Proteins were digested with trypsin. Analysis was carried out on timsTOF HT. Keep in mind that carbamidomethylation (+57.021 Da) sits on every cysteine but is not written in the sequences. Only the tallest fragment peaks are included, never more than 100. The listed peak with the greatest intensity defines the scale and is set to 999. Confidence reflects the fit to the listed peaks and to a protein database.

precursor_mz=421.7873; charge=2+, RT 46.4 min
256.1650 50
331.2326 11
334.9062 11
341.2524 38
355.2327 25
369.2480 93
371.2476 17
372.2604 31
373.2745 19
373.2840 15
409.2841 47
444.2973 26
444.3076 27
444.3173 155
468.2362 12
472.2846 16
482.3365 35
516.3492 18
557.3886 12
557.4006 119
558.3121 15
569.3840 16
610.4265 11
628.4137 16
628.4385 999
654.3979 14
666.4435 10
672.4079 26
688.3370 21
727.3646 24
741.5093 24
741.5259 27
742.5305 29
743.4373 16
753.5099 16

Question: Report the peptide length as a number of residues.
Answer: The peptide has 8 residues.

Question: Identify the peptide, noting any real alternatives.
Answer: TIALALIK (prob. 99%)

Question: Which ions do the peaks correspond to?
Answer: {"int(ALA)": 256.1650, "int(IALA)": 369.2480, "y3+": 373.2840, "y4+": 444.3173, "y5+": 557.4006, "y6+": 628.4385, "y7+": 741.5259}

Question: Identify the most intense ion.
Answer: The identity of the m/z 628.4385 peak is y6+: the last 6 residues (ALALIK), charge 1+.